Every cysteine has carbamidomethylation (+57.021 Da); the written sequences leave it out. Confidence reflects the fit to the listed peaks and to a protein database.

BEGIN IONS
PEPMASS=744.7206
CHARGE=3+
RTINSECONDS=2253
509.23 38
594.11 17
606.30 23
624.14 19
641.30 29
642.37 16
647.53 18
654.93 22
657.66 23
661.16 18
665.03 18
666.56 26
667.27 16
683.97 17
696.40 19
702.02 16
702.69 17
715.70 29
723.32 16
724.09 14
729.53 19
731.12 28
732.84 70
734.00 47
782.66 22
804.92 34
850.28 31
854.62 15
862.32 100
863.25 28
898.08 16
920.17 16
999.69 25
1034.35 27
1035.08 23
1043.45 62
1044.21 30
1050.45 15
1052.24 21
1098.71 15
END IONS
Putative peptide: AYFETEKKHFTILDAPGHK - 90%
Modified residues: none; Error: +1.1 ppm; Cleavages seen: 7 of 18; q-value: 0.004
Fragment ions:
509.23,y5
624.14,y6
850.28,y8
999.69,y17++
641.30,b10++
804.92,b13++
862.32,b14++
898.08,b15++
1043.45,b18++
594.11,b5-H2O

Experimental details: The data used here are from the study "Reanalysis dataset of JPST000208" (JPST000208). The sample was taken from Homo sapiens. Sample details: material: cultured cells; health: colorectal cancer; mixed cell lines: SW480 (non-metastatic) and SW620 (metastatic). Digestion: trypsin. Instrument: LTQ Orbitrap Velos. Fragments were measured at unit resolution, so match them within 0.5 m/z.